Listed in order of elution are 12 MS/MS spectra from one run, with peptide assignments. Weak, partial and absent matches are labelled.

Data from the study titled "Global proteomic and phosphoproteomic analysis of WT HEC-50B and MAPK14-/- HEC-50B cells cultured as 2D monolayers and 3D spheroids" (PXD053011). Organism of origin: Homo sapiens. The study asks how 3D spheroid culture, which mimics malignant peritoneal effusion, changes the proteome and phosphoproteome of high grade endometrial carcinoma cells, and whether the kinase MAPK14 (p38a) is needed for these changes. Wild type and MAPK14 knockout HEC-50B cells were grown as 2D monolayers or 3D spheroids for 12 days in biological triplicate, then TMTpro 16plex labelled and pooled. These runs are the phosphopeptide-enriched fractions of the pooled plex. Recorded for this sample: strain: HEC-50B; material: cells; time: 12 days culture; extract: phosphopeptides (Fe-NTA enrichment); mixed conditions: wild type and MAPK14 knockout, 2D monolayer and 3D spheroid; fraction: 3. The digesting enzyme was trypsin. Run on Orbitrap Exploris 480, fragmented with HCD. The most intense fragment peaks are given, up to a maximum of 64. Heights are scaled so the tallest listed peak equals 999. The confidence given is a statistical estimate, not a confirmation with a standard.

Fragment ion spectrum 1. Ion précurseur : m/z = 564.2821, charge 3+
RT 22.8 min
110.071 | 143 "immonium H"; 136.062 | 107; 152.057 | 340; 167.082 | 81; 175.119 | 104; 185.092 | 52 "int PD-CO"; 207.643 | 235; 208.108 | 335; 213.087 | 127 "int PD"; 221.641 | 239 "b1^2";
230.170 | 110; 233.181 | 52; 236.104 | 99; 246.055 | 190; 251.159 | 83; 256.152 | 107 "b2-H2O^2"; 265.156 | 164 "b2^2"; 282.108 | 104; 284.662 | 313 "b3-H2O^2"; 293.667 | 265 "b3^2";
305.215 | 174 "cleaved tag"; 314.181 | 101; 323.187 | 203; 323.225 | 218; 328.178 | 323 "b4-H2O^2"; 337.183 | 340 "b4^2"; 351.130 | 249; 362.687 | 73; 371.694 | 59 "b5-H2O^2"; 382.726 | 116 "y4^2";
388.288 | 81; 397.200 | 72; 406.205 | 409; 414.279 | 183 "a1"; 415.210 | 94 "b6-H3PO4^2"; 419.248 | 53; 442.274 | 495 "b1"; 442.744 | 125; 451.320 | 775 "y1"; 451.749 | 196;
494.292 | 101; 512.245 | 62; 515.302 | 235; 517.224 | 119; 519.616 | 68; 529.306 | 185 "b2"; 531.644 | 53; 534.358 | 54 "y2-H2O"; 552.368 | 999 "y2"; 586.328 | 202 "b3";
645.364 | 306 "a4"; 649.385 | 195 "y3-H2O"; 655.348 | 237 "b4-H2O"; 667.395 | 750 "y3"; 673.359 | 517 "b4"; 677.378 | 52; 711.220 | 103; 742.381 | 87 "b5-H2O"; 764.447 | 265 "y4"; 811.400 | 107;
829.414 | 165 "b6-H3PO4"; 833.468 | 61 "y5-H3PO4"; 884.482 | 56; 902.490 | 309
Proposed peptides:
1. (+304.21)-HSGSSS(+79.97)PDTK(+304.21)	weak
2. (+304.21)-HSGSS(+79.97)SPDTK(+304.21)	very weak
3. (+304.21)-HSGS(+79.97)SSPDTK(+304.21)	very weak

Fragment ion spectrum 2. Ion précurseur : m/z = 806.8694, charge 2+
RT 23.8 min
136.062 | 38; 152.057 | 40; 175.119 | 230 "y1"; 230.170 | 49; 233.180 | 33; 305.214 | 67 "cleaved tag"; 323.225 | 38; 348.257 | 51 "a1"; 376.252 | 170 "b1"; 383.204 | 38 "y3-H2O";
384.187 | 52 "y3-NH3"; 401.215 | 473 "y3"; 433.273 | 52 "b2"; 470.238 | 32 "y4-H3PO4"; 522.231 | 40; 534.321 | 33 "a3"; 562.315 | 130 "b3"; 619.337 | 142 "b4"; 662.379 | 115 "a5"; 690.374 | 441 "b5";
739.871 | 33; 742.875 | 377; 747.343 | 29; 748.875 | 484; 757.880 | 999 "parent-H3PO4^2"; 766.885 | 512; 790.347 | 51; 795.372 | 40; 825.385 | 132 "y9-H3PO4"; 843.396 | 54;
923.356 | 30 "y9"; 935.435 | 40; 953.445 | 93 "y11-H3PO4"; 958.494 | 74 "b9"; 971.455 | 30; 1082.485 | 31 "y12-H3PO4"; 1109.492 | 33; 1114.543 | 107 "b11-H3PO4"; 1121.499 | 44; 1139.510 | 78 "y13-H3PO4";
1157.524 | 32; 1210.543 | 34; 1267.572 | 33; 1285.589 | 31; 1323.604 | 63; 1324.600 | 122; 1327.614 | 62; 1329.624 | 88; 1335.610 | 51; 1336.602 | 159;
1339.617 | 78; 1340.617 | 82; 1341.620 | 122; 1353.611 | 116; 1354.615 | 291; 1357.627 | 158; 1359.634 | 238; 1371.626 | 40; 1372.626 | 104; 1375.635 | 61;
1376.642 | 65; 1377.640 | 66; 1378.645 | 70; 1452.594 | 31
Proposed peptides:
1. (+304.21)-AGEGAPGGGSS(+79.97)PER	strong
Modified residues: a TMTpro tag on the N-terminus and phosphorylation on S11; Intensity explained: 46%

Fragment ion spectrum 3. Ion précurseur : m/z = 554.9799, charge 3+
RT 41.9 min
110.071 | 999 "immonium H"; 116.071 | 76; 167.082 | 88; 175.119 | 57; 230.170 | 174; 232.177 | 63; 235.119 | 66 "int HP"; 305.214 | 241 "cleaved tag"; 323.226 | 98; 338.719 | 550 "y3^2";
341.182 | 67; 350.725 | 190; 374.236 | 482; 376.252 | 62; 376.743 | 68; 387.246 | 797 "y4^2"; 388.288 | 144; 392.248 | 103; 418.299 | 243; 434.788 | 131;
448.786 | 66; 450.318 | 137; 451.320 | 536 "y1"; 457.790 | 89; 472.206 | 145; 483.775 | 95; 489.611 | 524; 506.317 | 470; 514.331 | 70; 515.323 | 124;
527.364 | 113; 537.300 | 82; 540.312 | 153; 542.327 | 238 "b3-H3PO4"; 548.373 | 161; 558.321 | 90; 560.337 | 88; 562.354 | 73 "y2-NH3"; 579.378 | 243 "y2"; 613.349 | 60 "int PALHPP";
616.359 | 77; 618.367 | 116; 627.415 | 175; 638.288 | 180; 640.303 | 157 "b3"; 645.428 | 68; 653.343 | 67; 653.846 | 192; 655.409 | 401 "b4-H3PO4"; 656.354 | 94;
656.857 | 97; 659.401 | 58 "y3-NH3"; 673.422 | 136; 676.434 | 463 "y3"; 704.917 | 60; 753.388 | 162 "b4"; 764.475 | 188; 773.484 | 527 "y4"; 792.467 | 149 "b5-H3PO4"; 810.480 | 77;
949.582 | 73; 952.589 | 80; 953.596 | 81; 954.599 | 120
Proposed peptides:
1. (+304.21)-S(+79.97)PALHPPQK(+304.21)	very strong
Modified residues: a TMTpro tag on the N-terminus, phosphorylation on S1 and a TMTpro tag on K9; Intensity explained: 47%

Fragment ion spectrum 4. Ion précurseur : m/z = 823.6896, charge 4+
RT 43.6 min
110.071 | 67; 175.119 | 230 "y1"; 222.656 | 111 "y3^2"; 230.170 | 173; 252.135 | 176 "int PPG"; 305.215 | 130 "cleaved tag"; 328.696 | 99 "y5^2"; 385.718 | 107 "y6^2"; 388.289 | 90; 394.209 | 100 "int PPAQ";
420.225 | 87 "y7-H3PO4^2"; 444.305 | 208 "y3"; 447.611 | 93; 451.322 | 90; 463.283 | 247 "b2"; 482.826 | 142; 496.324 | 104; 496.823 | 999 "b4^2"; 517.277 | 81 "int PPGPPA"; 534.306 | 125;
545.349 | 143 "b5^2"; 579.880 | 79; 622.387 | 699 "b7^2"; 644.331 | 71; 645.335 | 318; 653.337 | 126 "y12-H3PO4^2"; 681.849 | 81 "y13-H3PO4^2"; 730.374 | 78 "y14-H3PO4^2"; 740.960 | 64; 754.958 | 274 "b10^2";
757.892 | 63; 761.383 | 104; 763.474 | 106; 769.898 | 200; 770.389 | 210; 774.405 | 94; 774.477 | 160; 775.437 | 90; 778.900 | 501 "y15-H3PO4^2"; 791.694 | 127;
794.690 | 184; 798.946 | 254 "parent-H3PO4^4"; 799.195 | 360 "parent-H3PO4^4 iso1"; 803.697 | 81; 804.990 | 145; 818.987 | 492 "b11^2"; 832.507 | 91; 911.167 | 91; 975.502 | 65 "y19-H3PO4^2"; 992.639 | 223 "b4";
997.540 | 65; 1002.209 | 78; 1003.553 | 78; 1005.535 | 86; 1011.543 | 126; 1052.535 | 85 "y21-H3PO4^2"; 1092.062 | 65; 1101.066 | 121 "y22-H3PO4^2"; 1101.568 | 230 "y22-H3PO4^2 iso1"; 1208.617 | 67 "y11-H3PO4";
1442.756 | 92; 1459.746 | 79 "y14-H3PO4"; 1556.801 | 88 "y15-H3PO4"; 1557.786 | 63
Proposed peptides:
1. (+304.21)-GTPK(+304.21)PPGPPAQPPGPPNASS(+79.97)NPDLRR via the M+1 peak	moderate
2. (+304.21)-GTPK(+304.21)PPGPPAQPPGPPNAS(+79.97)SNPDLRR via the M+1 peak	very weak

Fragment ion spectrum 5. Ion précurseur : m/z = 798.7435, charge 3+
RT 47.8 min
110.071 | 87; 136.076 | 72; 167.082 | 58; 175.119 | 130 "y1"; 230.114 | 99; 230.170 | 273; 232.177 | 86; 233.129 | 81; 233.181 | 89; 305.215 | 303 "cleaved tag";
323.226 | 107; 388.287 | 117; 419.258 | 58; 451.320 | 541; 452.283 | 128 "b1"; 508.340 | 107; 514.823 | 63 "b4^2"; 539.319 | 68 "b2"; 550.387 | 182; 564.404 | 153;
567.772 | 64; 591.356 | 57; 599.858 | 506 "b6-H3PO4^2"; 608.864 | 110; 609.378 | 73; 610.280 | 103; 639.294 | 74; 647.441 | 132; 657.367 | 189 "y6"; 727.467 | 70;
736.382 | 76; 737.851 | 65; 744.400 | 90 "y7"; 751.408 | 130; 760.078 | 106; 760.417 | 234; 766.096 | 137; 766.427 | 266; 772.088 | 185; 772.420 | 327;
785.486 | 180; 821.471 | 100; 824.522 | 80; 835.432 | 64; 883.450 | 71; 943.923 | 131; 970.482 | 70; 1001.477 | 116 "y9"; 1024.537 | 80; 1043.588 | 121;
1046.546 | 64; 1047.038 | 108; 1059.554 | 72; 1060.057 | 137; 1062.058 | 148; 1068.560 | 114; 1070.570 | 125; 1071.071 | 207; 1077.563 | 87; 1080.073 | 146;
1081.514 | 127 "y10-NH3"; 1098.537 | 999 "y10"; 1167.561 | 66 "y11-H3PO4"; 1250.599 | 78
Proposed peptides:
1. (+304.21)-FSGK(+304.21)TS(+79.97)PPC(+57.02)SPANLSR	very strong
Modified residues: a TMTpro tag on the N-terminus, a TMTpro tag on K4, phosphorylation on S6 and carbamidomethylation on C9; Intensity explained: 30%

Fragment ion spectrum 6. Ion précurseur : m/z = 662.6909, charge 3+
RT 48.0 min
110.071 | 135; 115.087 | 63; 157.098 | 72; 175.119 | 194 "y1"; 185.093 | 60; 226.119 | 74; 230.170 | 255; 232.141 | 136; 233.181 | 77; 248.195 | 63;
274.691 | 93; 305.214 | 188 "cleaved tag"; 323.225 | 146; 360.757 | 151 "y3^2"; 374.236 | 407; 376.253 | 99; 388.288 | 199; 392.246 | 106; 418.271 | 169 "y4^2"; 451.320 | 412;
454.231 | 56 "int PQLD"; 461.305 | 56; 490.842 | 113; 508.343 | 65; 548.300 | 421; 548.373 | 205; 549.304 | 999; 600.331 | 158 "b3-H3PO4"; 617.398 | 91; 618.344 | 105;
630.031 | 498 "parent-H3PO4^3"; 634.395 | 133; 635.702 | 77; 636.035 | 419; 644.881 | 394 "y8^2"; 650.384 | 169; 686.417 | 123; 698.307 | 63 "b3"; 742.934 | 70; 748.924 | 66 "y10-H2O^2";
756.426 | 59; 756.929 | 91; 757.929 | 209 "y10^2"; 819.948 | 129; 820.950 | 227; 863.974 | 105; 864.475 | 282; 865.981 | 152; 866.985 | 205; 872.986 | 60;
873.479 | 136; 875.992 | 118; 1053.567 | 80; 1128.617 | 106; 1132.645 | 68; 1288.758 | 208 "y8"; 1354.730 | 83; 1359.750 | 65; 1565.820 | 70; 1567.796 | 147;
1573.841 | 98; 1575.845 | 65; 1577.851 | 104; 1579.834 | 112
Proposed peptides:
1. (+304.21)-S(+79.97)PEPQLDDIK(+304.21)R	very strong
Modified residues: a TMTpro tag on the N-terminus, phosphorylation on S1 and a TMTpro tag on K10; Intensity explained: 23%

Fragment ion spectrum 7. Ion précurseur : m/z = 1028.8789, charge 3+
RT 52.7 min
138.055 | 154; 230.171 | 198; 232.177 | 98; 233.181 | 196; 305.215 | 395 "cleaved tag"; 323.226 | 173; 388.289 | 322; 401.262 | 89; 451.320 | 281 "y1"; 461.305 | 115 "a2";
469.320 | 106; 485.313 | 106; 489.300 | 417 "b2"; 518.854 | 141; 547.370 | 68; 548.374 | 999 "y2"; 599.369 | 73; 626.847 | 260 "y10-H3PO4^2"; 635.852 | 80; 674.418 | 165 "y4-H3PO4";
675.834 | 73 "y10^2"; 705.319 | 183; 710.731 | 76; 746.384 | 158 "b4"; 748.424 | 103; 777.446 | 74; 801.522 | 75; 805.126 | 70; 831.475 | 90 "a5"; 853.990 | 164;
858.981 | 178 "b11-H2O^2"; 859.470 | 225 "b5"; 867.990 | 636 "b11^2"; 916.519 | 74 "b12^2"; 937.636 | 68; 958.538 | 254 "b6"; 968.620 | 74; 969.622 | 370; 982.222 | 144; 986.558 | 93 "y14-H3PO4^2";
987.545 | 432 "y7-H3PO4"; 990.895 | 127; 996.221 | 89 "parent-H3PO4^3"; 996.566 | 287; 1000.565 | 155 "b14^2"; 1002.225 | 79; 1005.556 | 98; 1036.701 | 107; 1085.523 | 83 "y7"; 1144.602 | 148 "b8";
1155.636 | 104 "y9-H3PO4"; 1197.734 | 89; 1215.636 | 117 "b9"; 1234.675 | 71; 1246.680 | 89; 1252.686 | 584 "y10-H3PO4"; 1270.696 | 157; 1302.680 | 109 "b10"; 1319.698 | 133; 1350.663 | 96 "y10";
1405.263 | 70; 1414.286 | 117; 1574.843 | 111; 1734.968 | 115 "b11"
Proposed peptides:
1. (+304.21)-PSPC(+57.02)LVGEASK(+304.21)PPAPSEGS(+79.97)PK(+304.21)	very strong
Modified residues: a TMTpro tag on the N-terminus, carbamidomethylation on C4, a TMTpro tag on K11, phosphorylation on S19 and a TMTpro tag on K21; Intensity explained: 58%

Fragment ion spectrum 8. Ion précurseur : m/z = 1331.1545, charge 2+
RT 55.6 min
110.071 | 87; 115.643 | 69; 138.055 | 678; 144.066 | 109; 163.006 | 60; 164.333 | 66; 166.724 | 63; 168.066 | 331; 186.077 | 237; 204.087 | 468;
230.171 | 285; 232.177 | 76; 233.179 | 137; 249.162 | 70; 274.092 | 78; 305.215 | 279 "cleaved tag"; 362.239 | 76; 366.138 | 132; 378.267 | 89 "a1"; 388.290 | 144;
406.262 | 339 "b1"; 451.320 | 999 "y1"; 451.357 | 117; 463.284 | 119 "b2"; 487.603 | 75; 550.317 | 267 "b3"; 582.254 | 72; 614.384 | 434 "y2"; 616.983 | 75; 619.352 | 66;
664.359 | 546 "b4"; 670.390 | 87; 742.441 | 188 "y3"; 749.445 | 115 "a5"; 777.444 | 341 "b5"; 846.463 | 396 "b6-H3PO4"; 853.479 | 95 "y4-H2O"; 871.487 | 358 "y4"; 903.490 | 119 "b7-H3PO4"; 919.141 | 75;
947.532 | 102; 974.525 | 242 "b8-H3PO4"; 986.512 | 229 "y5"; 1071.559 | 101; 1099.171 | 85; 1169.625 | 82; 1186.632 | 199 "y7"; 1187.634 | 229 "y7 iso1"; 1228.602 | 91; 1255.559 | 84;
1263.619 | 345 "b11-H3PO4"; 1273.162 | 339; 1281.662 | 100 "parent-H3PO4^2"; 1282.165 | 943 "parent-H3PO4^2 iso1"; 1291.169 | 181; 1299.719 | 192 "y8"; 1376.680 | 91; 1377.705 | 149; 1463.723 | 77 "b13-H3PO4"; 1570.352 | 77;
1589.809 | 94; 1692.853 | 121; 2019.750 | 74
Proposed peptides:
1. (+304.21)-TGSNIS(+79.97)GASSDISLDEQYK(+304.21) via the M+1 peak	strong
Modified residues: a TMTpro tag on the N-terminus, phosphorylation on S6 and a TMTpro tag on K19; Intensity explained: 57%

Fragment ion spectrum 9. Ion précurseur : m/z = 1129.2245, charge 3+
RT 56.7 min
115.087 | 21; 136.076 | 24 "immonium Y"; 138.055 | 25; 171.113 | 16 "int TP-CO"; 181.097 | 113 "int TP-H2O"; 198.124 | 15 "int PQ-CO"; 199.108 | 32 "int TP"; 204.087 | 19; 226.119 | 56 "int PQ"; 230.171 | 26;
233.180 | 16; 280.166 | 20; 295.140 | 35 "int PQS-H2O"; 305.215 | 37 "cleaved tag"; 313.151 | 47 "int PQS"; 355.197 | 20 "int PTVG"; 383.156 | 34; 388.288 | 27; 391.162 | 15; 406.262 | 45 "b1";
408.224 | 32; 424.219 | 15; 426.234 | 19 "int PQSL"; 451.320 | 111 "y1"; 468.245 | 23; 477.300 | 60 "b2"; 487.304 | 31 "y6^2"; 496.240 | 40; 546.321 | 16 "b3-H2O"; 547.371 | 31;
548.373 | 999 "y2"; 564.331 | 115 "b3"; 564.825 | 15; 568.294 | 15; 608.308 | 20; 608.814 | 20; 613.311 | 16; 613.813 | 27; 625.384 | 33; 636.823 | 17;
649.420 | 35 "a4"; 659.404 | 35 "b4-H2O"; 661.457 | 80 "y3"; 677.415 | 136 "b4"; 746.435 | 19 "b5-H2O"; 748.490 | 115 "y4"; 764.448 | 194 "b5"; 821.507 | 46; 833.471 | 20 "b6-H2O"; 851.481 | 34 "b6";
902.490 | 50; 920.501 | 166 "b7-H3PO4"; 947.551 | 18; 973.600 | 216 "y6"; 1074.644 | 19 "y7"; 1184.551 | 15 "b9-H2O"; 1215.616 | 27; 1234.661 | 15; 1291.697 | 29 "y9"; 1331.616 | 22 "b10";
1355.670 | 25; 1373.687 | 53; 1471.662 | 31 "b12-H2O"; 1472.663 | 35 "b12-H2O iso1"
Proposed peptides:
1. (+304.21)-TASISSS(+79.97)PSEGTPTVGSYGC(+57.02)TPQSLPK(+304.21) via the M+1 peak	strong
Modified residues: a TMTpro tag on the N-terminus, phosphorylation on S7, carbamidomethylation on C20 and a TMTpro tag on K27; Intensity explained: 80%

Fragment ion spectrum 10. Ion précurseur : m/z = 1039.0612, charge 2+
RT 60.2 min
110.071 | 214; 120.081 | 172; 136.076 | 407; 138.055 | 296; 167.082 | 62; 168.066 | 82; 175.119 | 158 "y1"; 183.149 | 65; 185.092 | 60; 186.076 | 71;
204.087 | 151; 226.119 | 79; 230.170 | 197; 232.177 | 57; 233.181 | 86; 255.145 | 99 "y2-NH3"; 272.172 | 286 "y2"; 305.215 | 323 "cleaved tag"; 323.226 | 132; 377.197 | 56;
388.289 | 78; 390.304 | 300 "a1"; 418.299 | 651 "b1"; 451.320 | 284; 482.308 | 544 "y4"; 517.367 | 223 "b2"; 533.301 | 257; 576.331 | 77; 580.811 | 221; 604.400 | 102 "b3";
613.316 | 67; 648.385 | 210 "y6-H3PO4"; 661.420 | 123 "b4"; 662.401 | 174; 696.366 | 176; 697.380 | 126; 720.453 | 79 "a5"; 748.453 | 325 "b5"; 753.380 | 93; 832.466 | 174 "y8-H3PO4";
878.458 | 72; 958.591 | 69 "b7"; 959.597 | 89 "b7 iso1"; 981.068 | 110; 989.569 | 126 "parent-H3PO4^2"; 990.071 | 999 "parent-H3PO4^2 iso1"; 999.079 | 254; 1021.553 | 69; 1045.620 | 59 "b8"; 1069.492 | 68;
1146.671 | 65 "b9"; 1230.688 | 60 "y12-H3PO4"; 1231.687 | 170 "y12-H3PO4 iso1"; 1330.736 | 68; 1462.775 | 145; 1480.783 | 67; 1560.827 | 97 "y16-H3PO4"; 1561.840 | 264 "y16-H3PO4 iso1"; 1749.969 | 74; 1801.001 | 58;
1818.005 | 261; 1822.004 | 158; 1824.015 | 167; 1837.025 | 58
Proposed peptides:
1. (+304.21)-IVSGSPISTPSPS(+79.97)PLPR via the M+1 peak	strong
Modified residues: a TMTpro tag on the N-terminus and phosphorylation on S13; Intensity explained: 51%

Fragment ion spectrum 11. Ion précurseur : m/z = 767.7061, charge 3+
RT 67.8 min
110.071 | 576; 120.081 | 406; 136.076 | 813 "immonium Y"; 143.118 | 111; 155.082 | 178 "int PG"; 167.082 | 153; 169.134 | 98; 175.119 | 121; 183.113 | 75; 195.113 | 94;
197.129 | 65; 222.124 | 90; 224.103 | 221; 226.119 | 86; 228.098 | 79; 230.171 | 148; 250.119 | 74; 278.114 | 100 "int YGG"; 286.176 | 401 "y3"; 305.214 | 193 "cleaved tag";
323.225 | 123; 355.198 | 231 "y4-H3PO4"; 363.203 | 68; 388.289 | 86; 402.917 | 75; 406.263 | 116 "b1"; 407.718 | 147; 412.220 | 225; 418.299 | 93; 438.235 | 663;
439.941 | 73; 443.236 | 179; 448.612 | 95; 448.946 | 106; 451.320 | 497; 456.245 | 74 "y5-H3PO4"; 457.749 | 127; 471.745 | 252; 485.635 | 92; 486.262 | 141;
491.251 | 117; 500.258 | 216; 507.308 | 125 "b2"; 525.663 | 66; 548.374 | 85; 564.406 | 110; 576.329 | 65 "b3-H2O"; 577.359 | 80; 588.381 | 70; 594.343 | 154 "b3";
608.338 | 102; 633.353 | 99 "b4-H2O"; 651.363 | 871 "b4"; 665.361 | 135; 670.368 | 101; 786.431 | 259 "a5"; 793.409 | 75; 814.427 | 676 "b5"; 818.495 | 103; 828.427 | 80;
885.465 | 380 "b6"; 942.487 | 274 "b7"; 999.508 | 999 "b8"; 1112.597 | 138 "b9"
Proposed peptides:
1. (+304.21)-TTSGYAGGLSSAYGGLTS(+79.97)PGL	strong
2. (+304.21)-TTSGYAGGLSS(+79.97)AYGGLTSPGL	very weak
Modified residues: a TMTpro tag on the N-terminus and phosphorylation on S18; Intensity explained: 48%

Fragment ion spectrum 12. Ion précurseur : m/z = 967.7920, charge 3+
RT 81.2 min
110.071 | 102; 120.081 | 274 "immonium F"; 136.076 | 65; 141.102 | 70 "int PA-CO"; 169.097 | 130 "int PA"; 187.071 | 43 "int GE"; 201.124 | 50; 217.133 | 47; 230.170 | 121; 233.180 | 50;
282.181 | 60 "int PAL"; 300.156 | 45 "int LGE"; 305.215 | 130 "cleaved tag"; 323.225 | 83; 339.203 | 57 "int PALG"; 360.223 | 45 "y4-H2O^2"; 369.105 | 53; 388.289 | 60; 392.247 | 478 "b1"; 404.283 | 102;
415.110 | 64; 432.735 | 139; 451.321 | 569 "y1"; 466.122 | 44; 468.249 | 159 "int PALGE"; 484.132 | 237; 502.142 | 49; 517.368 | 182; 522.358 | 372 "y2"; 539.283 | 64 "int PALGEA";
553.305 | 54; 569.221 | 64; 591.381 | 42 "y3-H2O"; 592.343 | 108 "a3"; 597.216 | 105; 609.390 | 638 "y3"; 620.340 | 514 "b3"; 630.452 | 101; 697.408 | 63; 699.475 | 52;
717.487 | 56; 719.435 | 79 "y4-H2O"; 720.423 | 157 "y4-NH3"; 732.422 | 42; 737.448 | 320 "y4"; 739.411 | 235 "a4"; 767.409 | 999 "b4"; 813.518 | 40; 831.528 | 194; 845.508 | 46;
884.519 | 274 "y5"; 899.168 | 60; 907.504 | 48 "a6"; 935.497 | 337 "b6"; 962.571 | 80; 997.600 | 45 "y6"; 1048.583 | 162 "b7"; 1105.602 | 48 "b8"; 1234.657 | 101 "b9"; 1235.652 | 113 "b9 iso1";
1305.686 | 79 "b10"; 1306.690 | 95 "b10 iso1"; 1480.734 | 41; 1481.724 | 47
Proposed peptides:
1. (+304.21)-SPMFPALGEASS(+79.97)DDDLFQSAK(+304.21)	weak
2. (+304.21)-SPMFPALGEAS(+79.97)SDDDLFQSAK(+304.21)	weak